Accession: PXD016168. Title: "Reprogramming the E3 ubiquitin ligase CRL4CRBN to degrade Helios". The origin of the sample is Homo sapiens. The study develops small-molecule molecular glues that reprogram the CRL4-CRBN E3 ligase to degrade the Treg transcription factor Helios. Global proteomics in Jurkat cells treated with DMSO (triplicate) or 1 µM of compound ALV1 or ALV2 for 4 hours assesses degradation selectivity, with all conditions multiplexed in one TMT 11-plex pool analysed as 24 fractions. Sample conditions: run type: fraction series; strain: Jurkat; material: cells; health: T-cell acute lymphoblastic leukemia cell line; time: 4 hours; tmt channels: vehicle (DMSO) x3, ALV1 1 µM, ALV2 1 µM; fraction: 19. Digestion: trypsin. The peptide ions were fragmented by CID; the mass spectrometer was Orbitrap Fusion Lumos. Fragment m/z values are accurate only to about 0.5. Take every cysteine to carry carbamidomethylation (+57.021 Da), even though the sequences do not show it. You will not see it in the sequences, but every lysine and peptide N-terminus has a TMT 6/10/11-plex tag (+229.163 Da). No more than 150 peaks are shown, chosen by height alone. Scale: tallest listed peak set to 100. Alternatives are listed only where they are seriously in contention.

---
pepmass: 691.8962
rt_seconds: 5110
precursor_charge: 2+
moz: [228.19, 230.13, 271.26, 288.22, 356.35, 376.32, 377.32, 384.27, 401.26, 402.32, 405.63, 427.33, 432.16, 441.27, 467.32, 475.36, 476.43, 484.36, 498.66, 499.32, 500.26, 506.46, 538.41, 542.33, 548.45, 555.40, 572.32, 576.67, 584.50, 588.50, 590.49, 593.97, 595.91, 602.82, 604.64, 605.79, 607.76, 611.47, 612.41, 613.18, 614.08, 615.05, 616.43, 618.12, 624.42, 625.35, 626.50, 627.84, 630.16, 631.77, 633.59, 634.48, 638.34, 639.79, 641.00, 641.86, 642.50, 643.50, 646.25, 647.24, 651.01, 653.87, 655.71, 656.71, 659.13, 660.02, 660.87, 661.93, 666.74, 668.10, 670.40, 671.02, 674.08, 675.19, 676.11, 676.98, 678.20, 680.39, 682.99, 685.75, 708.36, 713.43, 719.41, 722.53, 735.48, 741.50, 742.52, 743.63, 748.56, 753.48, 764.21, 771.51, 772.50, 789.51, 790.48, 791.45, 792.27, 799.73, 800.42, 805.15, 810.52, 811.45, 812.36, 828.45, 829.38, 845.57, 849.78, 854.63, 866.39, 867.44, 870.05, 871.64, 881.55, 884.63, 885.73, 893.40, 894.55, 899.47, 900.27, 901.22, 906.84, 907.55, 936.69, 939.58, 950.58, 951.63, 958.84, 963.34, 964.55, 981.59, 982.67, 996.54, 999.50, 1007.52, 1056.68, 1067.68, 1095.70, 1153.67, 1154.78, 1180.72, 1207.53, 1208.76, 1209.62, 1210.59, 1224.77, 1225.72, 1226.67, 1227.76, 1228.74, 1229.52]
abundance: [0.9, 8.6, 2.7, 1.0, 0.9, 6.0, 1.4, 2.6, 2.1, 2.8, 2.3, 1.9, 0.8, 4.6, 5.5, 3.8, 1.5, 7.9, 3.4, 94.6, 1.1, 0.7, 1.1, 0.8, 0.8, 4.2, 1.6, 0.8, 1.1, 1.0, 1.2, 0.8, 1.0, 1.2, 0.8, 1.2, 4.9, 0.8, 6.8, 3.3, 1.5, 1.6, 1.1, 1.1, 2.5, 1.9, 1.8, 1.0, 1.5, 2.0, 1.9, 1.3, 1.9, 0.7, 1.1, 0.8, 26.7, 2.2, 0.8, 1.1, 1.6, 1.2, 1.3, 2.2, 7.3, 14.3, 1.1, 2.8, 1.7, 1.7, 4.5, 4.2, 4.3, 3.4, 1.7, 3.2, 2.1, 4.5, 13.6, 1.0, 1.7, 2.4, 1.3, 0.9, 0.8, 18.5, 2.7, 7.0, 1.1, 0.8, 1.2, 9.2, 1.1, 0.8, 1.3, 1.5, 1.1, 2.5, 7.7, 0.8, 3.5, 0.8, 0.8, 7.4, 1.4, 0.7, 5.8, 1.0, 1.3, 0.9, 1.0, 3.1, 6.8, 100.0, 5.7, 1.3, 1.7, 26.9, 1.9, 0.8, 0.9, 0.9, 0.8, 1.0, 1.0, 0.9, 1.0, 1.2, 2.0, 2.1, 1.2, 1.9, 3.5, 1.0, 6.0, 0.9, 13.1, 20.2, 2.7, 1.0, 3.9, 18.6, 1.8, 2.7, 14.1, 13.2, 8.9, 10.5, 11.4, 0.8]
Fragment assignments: y4+ at 484.36, y5+ at 555.40, y6+ at 642.50, y7+ at 771.51, y8+ at 884.63, y10+ at 1056.68, b2+ at 384.27, b3+ at 499.32, b4+ at 612.41, b5+ at 741.50, b6+ at 828.45, b7+ at 899.47, b9+ at 1095.70, b10+ at 1208.76, y2-NH3+ at 271.26, y4-NH3+ at 467.32, y6-H2O+ at 624.42, y9-H2O+ at 981.59, b6-H2O+ at 810.52, b7-H2O+ at 881.55, a5+ at 713.43, parent-H2O++ at 682.99, b3+ 13C at 500.26, y6+ 13C at 643.50, b5+ 13C at 742.52, y7+ 13C at 772.50, b6-H2O+ 13C at 811.45, b6+ 13C at 829.38, y8+ 13C at 885.73, b7+ 13C at 900.27, y9-H2O+ 13C at 982.67, b10+ 13C at 1209.62
Best hit: PGDLESAPVLR
Est. probability: 0.99
Close rivals: n/a
Molecular formula: C58[13C]4H104N15[15N]O19
Monoisotopic mass: 1381.7768 Da
Precursor error: +0.7 ppm
Share of listed intensity explained: 57%
Protein's organism: Homo sapiens
Precursor neutral mass: 1381.778 Da
Order taken from the database: P8-V9